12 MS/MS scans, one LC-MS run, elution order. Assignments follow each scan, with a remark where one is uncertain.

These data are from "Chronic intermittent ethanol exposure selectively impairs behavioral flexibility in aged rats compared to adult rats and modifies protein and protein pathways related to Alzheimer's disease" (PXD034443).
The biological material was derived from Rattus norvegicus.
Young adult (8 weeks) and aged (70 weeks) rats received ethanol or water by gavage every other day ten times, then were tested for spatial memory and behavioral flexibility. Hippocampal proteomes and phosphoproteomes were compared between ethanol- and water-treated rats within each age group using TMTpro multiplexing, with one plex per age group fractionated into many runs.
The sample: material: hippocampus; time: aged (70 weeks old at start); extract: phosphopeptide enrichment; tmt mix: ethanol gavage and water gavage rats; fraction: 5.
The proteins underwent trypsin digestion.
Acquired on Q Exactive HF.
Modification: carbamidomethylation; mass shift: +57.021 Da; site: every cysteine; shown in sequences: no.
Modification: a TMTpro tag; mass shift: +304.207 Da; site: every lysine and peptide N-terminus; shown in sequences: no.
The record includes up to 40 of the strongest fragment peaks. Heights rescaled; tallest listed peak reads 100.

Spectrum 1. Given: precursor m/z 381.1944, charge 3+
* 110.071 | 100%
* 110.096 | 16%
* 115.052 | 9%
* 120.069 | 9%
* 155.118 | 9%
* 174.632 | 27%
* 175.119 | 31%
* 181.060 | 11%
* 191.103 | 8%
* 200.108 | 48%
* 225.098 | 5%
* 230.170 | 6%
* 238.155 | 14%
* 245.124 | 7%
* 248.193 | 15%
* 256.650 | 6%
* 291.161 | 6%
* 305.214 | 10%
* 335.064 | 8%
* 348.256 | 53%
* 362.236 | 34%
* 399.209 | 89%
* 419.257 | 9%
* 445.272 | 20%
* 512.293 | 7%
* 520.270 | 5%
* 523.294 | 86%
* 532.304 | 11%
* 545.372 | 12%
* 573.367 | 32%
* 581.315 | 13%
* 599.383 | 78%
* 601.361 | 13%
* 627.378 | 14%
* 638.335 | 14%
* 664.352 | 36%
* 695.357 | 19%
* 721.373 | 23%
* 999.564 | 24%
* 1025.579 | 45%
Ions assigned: y1 175.119 | y3 399.209 | y3^2 200.108 | y4 512.293 | y4^2 256.650 | b1 362.236 | y2-NH3 245.124 | y3-H2O^2 191.103 | y5-H3PO4 581.315 | y5-H3PO4^2 291.161 | b2-H2O 445.272 | b3-H3PO4 532.304 | imm(H) 110.071 | cleaved tag 305.214
Sequences that fit:
#1 GTS[+79.9663]LHSR [good, 95%]
Precursor neutral mass: 1140.561 Da

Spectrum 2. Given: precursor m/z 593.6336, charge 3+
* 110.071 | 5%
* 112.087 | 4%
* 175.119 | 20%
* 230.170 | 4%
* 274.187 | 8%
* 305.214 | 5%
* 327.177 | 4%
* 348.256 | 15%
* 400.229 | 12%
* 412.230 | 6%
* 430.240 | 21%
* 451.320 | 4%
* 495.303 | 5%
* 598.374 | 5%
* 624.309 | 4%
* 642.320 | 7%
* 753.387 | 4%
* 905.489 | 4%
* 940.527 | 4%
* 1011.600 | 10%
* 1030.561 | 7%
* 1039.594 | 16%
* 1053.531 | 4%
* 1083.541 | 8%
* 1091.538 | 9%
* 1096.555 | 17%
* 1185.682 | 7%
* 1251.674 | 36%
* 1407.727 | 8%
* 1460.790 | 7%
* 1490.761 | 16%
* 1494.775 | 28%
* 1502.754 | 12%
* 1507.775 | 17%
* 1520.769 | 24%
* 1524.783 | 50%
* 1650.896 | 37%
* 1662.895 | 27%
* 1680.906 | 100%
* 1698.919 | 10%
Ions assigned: y1 175.119 | y2 274.187 | b2 598.374 | b6 940.527 | b7 1039.594 | b9 1251.674 | y4-H3PO4 430.240 | y6-H3PO4 642.320 | y11-H3PO4 1083.541 | b11-H3PO4 1407.727 | a7 1011.600 | imm(H) 110.071 | imm(R-NH3) 112.087 | cleaved tag 305.214
Sequences that fit:
#1 HRPSTGVPDSS[+79.9663]VR [fair, 70%]
#2 HRPSTGVPDS[+79.9663]SVR [speculative, 30%]
Protein's organism: Rattus norvegicus | Precursor neutral mass: 1777.879 Da

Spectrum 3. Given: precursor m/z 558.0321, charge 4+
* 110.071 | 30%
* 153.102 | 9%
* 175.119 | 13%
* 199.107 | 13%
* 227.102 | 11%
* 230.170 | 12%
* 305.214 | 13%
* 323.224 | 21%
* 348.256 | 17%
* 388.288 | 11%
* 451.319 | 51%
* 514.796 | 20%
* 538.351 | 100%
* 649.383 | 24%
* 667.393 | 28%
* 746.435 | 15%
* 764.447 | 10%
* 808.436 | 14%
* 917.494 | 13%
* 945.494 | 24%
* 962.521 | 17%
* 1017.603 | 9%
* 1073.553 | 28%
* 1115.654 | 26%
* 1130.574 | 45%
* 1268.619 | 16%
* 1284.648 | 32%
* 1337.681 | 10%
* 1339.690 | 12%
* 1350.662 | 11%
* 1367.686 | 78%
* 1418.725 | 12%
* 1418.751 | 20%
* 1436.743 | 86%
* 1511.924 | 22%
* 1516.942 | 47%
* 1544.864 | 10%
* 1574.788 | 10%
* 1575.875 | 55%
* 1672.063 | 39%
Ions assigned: y1 451.319 | y2 538.351 | y3 667.393 | y4 764.447 | b5 808.436 | b6 945.494 | b7 1073.553 | b8 1130.574 | b10 1284.648 | y3-H2O 649.383 | y4-H2O 746.435 | b11-H3PO4 1367.686 | a6 917.494 | internal PE-CO 199.107 | internal PE 227.102 | imm(H) 110.071 | cleaved tag 305.214
Sequences that fit:
#1 VSSETHQGPGT[+79.9663]PESK [firm, 99%]
Protein's organism: Rattus norvegicus | Precursor neutral mass: 2228.099 Da

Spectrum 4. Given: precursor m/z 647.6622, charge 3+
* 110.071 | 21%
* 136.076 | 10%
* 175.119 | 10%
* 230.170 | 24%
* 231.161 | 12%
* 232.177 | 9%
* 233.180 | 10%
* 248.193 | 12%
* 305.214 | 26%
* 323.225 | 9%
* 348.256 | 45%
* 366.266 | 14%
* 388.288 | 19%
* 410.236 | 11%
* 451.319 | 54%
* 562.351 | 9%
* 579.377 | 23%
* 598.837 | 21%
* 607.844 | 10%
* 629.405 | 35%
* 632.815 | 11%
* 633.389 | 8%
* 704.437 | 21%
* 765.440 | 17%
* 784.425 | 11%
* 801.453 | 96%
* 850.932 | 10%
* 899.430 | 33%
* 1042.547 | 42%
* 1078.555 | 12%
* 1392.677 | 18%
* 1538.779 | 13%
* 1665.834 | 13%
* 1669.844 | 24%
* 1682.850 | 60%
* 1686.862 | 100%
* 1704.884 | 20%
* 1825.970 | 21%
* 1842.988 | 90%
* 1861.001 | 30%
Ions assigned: y1 451.319 | y2 579.377 | y4 765.440 | y6 1042.547 | b1^2 231.161 | b5 899.430 | y2-NH3 562.351 | b3-H3PO4 629.405 | b5-H3PO4 801.453 | b7-H3PO4 1078.555 | b9-H3PO4^2 632.815 | b10-H3PO4 1392.677 | imm(Y) 136.076 | cleaved tag 305.214
Sequences that fit:
#1 RVS[+79.9663]GDYNGEQK [firm, 99%]
Protein's organism: Rattus norvegicus | Precursor neutral mass: 1939.965 Da

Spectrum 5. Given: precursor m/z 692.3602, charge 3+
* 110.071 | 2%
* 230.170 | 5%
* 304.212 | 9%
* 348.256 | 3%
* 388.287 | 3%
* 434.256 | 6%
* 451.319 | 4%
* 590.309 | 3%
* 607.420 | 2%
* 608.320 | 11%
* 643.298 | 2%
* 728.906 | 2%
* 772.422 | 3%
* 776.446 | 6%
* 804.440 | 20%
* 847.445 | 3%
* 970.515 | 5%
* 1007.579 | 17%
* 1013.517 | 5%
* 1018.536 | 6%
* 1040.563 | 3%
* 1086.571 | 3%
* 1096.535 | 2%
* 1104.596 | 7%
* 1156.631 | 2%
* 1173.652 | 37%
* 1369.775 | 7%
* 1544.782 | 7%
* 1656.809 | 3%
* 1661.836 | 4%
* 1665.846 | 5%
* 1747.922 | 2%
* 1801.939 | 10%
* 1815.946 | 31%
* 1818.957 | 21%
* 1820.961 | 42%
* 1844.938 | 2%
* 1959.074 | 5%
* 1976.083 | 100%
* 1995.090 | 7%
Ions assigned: y1 451.319 | y2 607.420 | y2^2 304.212 | y6 1007.579 | b1 434.256 | b3 608.320 | b5 804.440 | y8-H3PO4 1173.652 | y10-H3PO4 1369.775 | y11-H3PO4^2 728.906 | y12-H3PO4^2 772.422 | b3-H2O 590.309 | b7-H3PO4 970.515 | a5 776.446
Sequences that fit:
#1 ESSPVPS[+79.9663]PTSDRK [firm, 99%]
Protein's organism: Rattus norvegicus | Precursor neutral mass: 2074.059 Da

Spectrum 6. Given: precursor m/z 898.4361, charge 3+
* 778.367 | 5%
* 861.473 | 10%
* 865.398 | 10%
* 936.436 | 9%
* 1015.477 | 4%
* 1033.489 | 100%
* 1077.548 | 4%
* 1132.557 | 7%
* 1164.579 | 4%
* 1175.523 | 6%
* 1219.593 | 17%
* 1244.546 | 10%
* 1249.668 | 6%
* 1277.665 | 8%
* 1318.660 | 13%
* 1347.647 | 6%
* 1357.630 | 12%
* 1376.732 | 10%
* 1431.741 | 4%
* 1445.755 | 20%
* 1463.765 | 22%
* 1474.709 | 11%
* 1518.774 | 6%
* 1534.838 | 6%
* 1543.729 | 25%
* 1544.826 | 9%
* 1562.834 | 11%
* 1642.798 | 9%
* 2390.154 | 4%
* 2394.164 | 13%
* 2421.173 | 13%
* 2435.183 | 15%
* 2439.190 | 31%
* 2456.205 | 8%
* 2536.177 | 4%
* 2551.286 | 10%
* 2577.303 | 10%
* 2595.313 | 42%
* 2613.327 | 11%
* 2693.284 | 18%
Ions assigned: y8 778.367 | y9 865.398 | y10 936.436 | y11 1033.489 | y12 1132.557 | y13 1219.593 | y14 1318.660 | y15 1431.741 | y16 1518.774 | b7 1175.523 | b10 1474.709 | y11-H2O 1015.477 | b5-H3PO4 861.473 | b7-H3PO4 1077.548 | b8-H3PO4 1164.579 | b8-H2O 1244.546 | b9-H3PO4 1277.665 | b9-H2O 1357.630 | b10-H3PO4 1376.732 | b11-H3PO4 1463.765 | b11-H2O 1543.729 | b12-H3PO4 1562.834 | b12-H2O 1642.798 | precursor 2693.284
Sequences that fit:
#1 ETRTS[+79.9663]SESIVSVPASSTSGSPSR [tentative, 50%]
#2 ETRTSS[+79.9663]ESIVSVPASSTSGSPSR [speculative, 20%]
#3 ETRT[+79.9663]SSESIVSVPASSTSGSPSR [speculative, 15%]
#4 ET[+79.9663]RTSSESIVSVPASSTSGSPSR [speculative, 15%]
Precursor neutral mass: 2692.286 Da

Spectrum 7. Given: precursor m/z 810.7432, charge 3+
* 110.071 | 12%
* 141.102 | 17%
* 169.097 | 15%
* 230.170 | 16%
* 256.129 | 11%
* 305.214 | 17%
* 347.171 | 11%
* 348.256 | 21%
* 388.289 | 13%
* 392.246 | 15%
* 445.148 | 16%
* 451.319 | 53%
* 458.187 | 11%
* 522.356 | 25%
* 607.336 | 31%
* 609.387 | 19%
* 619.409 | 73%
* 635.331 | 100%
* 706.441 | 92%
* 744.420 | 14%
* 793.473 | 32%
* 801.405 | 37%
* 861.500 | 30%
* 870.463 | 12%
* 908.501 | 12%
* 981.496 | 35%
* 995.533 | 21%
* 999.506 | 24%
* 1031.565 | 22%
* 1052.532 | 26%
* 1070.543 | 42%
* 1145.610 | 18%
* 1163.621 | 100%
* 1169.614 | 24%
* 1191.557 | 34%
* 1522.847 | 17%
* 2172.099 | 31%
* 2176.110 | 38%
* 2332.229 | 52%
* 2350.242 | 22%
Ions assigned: y10 1191.557 | b1 392.246 | b9-NH3^2 801.405 | cleaved tag 305.214
Sequences that fit:
#1 SKTFS[+79.9663]PGPQSQYVCR [tentative, 55%]
Precursor neutral mass: 2429.208 Da

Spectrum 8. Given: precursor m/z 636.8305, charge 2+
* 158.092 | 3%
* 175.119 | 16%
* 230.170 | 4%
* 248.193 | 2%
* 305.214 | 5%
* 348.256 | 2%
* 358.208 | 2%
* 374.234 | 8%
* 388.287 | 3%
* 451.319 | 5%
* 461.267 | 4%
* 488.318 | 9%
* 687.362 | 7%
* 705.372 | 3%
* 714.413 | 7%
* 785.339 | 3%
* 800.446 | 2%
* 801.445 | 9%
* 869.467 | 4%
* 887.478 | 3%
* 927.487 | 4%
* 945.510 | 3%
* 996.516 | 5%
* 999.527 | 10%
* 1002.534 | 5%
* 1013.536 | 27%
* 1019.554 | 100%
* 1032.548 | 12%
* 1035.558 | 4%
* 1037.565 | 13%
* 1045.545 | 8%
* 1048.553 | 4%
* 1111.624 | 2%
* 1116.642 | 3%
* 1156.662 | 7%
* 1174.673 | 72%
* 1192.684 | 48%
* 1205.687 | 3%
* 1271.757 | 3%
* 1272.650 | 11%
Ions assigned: y1 175.119 | y4 488.318 | y6 714.413 | y7 801.445 | b4 785.339 | y1-NH3 158.092 | y3-NH3 358.208 | b2-H3PO4 461.267 | b4-H3PO4 687.362 | b5-H3PO4 800.446 | b6-H3PO4 887.478 | precursor 1272.650 | cleaved tag 305.214
Sequences that fit:
#1 S[+79.9663]SPEISLR [good, 90%]
Protein's organism: Rattus norvegicus | Precursor neutral mass: 1271.646 Da

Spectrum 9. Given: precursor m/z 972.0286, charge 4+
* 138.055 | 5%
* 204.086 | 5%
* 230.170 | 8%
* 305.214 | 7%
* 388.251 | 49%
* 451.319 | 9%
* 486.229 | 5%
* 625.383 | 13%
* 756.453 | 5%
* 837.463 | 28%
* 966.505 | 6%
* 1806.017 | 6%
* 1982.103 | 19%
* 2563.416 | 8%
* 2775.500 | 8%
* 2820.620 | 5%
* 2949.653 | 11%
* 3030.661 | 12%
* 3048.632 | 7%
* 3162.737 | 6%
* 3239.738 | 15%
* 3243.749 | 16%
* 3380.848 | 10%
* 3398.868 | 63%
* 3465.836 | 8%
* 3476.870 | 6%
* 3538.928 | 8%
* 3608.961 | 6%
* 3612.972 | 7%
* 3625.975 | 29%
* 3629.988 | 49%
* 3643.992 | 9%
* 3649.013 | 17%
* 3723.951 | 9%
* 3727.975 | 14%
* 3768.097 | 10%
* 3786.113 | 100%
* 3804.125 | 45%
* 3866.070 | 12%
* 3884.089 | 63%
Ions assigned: y1 451.319 | y3 625.383 | y5 837.463 | y6 966.505 | y8^2 756.453 | y13 1982.103 | b1 486.229 | b22 3048.632 | b14-H3PO4 1806.017 | b24-H3PO4 3162.737 | cleaved tag 305.214
Sequences that fit:
#1 T[+79.9663]PALSPQRPLTTQQPQSGTLKEPDSSK [good, 90%]
Protein's organism: Rattus norvegicus | Precursor neutral mass: 3884.085 Da

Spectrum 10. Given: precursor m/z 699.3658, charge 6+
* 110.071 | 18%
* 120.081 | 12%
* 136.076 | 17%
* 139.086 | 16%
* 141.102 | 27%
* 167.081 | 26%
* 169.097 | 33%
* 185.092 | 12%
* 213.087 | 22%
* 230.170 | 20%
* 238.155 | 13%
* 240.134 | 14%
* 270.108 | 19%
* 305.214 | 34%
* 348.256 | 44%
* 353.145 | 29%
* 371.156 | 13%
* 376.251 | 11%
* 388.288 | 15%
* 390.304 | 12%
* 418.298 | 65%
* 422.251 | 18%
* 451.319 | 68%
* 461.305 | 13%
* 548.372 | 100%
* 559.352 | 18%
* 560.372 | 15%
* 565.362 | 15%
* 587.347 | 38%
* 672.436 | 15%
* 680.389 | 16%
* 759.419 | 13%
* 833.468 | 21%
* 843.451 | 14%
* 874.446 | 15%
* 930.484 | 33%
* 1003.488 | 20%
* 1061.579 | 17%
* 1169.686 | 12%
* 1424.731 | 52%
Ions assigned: y1 451.319 | y2 548.372 | y9 1169.686 | b1 418.298 | b4 759.419 | b5 874.446 | b6 1003.488 | b10 1424.731 | y4-H2O 672.436 | a1 390.304 | internal PAA 240.134 | internal PPAR 422.251 | cleaved tag 305.214
Sequences that fit:
#1 LPEDDEPPARPPPPPPAGAS[+79.9663]PLAEPAAPPSTPAAPK [tentative, 55%]
Precursor neutral mass: 4190.151 Da

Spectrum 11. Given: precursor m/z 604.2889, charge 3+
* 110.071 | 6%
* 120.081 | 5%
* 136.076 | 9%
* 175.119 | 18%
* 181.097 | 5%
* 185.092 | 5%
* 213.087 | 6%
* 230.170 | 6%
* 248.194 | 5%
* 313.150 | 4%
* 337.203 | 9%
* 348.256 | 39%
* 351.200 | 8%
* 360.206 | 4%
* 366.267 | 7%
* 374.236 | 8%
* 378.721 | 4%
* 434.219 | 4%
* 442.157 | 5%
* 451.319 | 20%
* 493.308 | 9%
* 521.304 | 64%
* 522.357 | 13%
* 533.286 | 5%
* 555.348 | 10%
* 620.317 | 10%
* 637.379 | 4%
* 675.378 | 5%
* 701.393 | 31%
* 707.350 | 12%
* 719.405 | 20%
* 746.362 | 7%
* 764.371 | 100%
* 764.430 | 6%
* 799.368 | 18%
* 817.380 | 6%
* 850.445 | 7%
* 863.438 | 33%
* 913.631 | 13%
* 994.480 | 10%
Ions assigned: y1 175.119 | y3 434.219 | y4 533.286 | y5 620.317 | y6 707.350 | y7 764.371 | y8 863.438 | y9 994.480 | b4 817.380 | y7-H2O 746.362 | b2-H3PO4 521.304 | b4-H3PO4 719.405 | b4-H2O 799.368 | b5-H3PO4 850.445 | imm(F) 120.081
Sequences that fit:
#1 S[+79.9663]FPTMVGSSVQMR [firm, 99%]
Protein's organism: Rattus norvegicus | Precursor neutral mass: 1809.845 Da

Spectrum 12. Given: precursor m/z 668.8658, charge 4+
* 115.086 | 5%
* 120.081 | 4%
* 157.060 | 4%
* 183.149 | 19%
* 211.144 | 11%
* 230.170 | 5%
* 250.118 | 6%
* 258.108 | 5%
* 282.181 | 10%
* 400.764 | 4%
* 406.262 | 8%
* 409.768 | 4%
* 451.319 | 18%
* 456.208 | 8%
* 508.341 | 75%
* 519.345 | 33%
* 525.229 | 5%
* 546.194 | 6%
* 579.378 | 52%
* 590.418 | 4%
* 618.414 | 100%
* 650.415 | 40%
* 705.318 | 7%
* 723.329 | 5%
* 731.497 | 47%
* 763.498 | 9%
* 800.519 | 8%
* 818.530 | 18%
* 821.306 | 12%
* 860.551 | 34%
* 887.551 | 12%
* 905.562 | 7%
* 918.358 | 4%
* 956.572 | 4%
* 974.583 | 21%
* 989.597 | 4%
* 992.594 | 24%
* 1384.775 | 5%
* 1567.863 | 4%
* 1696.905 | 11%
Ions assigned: y1 451.319 | y2 508.341 | y3 579.378 | y4 650.415 | y5 763.498 | y6 860.551 | y7 989.597 | b1 406.262 | b2 519.345 | b3 618.414 | b4 731.497 | b5 818.530 | b6 905.562 | b7 992.594 | y11-H3PO4 1384.775 | b5-H2O 800.519 | b6-H2O 887.551 | b7-H2O 974.583 | a3 590.418 | internal PL-CO 183.149 | internal PL 211.144 | internal QE 258.108 | internal PLA 282.181 | internal PTQE 456.208
Sequences that fit:
#1 TLVLSSSPTS[+79.9663]PTQEPLAAGK [good, 85%]
#2 TLVLSSSPTSPT[+79.9663]QEPLAAGK [speculative, 5%]
Protein's organism: Rattus norvegicus | Precursor neutral mass: 2671.434 Da